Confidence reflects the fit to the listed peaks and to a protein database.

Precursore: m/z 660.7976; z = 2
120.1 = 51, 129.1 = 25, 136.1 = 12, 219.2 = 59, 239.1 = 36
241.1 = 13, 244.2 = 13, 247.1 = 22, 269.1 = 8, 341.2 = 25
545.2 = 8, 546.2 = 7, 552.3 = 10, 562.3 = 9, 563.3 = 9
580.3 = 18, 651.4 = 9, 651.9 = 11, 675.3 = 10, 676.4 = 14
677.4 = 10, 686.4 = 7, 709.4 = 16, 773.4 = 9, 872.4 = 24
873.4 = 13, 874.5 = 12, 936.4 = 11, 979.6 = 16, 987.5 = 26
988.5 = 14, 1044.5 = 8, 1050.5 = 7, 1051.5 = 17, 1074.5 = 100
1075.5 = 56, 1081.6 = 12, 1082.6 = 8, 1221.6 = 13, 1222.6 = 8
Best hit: VFSDYENYQR
Confidence: 99%
Chemical formula: C59H81N15O20
Error: +1.8 ppm
Share of listed intensity explained: 60%
Bond coverage: 6 of 9
Protein match: Coenzyme Q-binding protein COQ10 START domain-containing protein (Nmar_0772, A9A5F7)
Location: 20-29
Taxon: Nitrosopumilus maritimus
Precursor neutral mass: 1319.581 Da
Order not fixed by the main ion series: N7-R10
Peak annotations: 1074.5: y8, 219.2: a2, 1075.5: y8 iso1, 120.1: immonium F, 987.5: y7, 872.4: y6, 247.1: b2, 580.3: y4, 709.4: y5, 988.5: y7 iso1, 873.4: y6 iso1, 1221.6: y9, 136.1: immonium Y, 651.9: prec-H2O++, 562.3: y4-H2O, 1222.6: y9 iso1

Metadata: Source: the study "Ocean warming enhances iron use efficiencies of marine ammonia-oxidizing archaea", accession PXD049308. The sample material stems from Nitrosopumilus maritimus SCM1. The sample: strain: SCM1; material: whole cells; medium: trace metal clean medium with 1 mM ammonia. The protein sample was treated with trypsin for digestion. The instrument in this experiment was Orbitrap Fusion. Fragments were measured at unit resolution, so match them within 0.5 m/z.